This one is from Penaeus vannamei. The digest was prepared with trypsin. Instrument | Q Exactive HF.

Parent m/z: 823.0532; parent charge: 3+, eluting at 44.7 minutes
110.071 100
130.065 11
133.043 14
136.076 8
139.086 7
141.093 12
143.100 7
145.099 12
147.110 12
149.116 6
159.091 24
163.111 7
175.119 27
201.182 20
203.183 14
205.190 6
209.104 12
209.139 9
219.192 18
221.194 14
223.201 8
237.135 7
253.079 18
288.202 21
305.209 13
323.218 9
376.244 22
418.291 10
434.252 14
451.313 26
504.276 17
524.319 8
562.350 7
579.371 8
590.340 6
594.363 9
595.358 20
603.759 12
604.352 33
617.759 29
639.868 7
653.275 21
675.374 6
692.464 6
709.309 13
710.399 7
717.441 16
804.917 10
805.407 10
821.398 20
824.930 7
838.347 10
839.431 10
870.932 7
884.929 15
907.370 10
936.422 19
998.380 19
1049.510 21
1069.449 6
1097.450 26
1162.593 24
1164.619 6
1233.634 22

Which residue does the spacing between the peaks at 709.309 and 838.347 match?
The residue mass of glutamate (E) is 129.043, which matches the gap of 129.038.

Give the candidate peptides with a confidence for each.
[iTRAQ8plex]-EC[Carbamidomethyl]DEC[Carbamidomethyl]VHALLDTTDELSR, confident

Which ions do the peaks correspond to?
m/z 175.119: y1
m/z 504.276: y4
m/z 821.398: y7
m/z 936.422: y8
m/z 1049.510: y9
m/z 1162.593: y10
m/z 1233.634: y11
m/z 434.252: b1
m/z 709.309: b3
m/z 838.347: b4
m/z 998.380: b5
m/z 1097.450: b6
m/z 617.759: b7^2+
m/z 653.275: b8^2+
m/z 1069.449: a6
m/z 209.104: int(HA)
m/z 209.139: int(VH-CO)
m/z 237.135: int(VH)
m/z 110.071: imm. H
m/z 133.043: imm. C(cam)
m/z 305.209: whole tag

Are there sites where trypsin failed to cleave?
None.